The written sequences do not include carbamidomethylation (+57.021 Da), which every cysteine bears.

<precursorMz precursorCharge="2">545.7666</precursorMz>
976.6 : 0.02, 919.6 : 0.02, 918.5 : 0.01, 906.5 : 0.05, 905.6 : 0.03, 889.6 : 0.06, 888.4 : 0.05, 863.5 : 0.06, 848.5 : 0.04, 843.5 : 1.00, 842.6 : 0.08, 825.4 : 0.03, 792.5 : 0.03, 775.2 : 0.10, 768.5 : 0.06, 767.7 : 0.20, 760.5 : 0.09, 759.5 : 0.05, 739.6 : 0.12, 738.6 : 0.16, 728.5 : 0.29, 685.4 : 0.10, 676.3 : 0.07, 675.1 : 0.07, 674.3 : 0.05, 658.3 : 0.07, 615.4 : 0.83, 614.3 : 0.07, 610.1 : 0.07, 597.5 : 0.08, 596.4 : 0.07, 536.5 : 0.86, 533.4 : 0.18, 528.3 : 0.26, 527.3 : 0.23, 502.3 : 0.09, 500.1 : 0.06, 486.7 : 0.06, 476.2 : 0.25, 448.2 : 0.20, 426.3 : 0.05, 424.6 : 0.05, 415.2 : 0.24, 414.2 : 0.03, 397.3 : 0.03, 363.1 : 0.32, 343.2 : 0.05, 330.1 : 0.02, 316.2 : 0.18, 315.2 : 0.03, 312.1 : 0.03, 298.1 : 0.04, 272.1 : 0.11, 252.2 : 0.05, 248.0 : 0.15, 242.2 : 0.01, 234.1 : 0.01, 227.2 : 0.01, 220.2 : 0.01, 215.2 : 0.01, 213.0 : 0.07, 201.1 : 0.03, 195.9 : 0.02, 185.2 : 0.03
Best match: SCDISLVMR[Label:13C(6)15N(4)]
Estimated probability: 0.99
Also possible: n/a
Modifications: a heavy SILAC label on R9
Formula: C37[13C]6H77N9[15N]4O15S2
Explained intensity: 67%
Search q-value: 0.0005
Source protein: Capsular polysaccharide biosynthesis protein CapO (capO, A0A0H3K6C8)
Observed mass: 1089.519 Da
Annotation:
- 185.2: y1
- 220.2: a2
- 248.0: b2
- 298.1: y2-H2O
- 316.2: y2
- 363.1: b3
- 397.3: y3-H2O
- 415.2: y3
- 448.2: a4
- 476.2: b4
- 502.3: y8^2
- 528.3: y4
- 536.5: parent-H2O^2
- 597.5: y5-H2O
- 615.4: y5
- 658.3: b6-H2O
- 676.3: b6
- 728.5: y6
- 775.2: b7
- 825.4: y7-H2O
- 843.5: y7
- 888.4: b8-H2O
- 906.5: b8

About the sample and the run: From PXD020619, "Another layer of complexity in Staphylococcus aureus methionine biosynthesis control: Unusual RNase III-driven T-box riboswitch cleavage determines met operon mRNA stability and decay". The sample originates from Staphylococcus aureus subsp. aureus str. Newman. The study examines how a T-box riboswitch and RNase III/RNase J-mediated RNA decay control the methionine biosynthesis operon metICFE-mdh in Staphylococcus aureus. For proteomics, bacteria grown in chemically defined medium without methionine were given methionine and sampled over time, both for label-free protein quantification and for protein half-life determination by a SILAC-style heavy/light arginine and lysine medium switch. Conditions of this sample: strain: Newman; material: cells; medium: chemically defined medium without methionine; treatment: methionine addition after methionine deprivation; dose: 10 mM methionine. Protease: trypsin. Fragments were measured at unit resolution, so match them within 0.5 m/z.